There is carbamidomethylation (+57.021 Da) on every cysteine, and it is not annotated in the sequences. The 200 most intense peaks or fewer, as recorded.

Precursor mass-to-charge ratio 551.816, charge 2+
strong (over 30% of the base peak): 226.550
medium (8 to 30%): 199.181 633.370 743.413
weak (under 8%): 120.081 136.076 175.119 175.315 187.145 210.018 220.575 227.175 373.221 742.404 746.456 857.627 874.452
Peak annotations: 175.119 = y(1) +R | 373.221 = y(3) +PT | 633.370 = y(5) +FL | 746.456 = y(6) +L | 120.081 = Imm-F
Sequences that fit: {"GDLALFLPTR": "very likely"}
Mods: none; Formula: C51H83N13O14; Calculated monoisotopic mass: 1101.6182 Da; Explained intensity: 16%; Bond coverage: 4 of 9; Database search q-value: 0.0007; Measured neutral mass: 1101.617 Da; Order not fixed by the main ion series: G1-A4, F6-L7, P8-T9

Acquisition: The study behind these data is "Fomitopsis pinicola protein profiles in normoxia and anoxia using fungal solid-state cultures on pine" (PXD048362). Organism: Fomitopsis pinicola. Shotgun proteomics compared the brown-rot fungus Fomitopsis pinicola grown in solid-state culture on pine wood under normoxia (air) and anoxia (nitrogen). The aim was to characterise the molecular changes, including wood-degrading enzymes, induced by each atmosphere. Proteolytic enzyme: trypsin. Spectra from Orbitrap Exploris 480.